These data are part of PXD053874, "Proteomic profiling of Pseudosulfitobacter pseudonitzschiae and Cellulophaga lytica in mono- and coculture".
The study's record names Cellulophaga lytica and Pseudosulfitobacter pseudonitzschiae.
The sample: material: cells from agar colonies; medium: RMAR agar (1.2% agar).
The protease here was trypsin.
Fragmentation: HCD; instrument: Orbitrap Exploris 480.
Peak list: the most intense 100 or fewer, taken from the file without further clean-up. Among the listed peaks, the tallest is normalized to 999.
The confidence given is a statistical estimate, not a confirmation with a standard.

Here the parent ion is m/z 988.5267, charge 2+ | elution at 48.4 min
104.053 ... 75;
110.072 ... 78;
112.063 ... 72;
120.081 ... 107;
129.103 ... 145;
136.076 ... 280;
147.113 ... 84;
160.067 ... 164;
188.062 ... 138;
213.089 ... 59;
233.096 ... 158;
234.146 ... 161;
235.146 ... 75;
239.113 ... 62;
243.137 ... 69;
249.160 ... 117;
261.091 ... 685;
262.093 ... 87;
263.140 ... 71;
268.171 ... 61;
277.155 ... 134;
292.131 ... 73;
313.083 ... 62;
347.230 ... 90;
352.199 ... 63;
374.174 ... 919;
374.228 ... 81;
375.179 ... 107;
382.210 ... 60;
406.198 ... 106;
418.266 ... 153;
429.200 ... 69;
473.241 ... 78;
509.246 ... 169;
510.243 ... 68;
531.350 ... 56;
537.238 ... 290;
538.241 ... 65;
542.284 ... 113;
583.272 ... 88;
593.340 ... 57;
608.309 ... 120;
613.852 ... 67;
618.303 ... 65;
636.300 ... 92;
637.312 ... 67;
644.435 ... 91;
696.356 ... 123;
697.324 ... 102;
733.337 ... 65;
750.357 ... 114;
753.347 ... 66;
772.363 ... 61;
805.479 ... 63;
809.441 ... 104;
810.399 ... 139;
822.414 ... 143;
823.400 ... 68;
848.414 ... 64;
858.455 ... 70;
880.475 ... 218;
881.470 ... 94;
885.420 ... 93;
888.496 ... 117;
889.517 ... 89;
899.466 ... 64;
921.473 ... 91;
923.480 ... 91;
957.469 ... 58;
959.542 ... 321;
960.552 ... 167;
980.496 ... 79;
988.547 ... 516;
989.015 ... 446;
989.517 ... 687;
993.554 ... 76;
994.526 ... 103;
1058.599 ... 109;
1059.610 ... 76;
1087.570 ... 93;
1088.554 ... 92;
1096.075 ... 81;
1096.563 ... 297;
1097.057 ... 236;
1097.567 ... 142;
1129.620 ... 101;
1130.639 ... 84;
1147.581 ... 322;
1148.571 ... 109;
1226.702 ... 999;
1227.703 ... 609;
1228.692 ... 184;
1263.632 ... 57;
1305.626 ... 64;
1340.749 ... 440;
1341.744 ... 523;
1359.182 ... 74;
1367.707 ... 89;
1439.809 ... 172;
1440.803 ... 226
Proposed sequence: MELYVNPAVAEDLIAISK (99%)
PTMs: none
Elemental formula: C89H146N20O28S
Calculated monoisotopic mass: 1975.0336 Da
Cleavages seen: 13 of 17
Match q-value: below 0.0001
Neutral mass: 1975.039 Da
Identified fragments: 1226.702 (y12), 374.174 (b3), 261.091 (b2), 1227.703 (y12+i), 1341.744 (y13+i), 1340.749 (y13), 959.542 (y9), 537.238 (b4), 136.076 (Imm-Y), 1440.803 (y14+i), 1439.809 (y14), 509.246 (a4), 960.552 (y9+i), 234.146 (y2), 233.096 (a2), 418.266 (y4), 129.103 (y1-H2O), 277.155 (internal-LY), 608.309 (a5), 249.160 (internal-LY-CO), 888.496 (y8), 750.357 (b6), 375.179 (b3+i), 406.198 (internal-ELY), 636.300 (b5), 1088.554 (b10), 644.435 (y6), 347.230 (y3), 583.272 (internal-PAVAED), 262.093 (b2+i), 147.113 (y1), 235.146 (internal-YV-CO), 104.053 (Imm-M), 263.140 (internal-YV), 429.200 (internal-AEDL), 613.852 (y12^2), 618.303 (b5-H2O), 538.241 (b4+i), 382.210 (internal-VNPA), 531.350 (y5)